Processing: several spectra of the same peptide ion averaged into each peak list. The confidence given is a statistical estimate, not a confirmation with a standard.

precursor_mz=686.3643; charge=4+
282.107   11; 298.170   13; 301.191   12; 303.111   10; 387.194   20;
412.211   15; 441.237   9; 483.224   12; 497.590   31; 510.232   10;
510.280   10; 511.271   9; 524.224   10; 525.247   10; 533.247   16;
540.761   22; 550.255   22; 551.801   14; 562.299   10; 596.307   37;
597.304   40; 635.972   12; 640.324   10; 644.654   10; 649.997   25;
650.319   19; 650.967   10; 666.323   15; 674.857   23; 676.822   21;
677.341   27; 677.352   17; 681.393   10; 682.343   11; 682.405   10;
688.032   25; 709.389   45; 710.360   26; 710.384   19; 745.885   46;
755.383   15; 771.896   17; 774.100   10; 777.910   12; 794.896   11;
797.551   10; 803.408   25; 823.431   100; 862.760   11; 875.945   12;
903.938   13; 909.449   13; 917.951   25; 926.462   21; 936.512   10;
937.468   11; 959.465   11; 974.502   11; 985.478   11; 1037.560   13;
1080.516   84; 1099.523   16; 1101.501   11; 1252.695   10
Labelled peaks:
298.170,internal PSI
387.194,y3
412.211,internal NPSI
483.224,b4
497.590,y13³⁺
510.280,b9-H2O²⁺
540.761,y9²⁺
596.307,b5
597.304,y10²⁺
681.393,a6
709.389,b6
710.360,b13-NH3²⁺
710.384,b6 M+1
745.885,y13²⁺
823.431,b7
862.760,y23³⁺
903.938,y16²⁺
936.512,b8
1037.560,b9
1080.516,y9
Candidates, best first:
  RNPDLINLTTNPSIIPC[Carbamidomethyl]SVIHPDR, probability 90%
Modifications: carbamidomethylation on C17
Formula: C118H196N36O37S
Theoretical neutral mass: 2741.4283 Da
Backbone bonds with an ion: 11 of 23
Order not shown by the fragments: N2-D4, T10-N11, P12-I14, P16-H21, P22-R24

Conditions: Source species: Zea mays. How were the ions fragmented? By CID.